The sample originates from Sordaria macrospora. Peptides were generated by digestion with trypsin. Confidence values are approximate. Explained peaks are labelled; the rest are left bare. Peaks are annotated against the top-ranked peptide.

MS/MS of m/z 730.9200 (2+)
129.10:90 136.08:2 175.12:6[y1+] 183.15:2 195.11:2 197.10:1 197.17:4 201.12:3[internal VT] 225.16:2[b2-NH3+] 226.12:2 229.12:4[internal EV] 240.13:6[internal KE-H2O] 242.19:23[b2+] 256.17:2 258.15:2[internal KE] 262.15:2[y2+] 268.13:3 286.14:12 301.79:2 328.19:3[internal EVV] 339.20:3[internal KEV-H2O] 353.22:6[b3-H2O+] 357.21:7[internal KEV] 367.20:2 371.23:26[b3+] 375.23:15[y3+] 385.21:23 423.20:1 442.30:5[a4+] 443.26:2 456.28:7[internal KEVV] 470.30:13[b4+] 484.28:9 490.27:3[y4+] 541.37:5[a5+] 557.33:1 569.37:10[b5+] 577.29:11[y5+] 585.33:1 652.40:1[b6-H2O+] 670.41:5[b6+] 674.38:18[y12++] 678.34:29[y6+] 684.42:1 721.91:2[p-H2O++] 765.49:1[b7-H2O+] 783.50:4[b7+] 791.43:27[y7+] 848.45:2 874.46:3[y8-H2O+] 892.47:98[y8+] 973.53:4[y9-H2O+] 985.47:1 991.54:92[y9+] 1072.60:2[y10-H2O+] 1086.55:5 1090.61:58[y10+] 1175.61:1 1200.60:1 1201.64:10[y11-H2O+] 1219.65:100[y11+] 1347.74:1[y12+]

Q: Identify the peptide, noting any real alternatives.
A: IKEVVTLTSDLSR
Estimated probability: 0.99

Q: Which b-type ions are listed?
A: b2, b3, b4, b5, b6 and b7.

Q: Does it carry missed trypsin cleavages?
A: 1: after K2.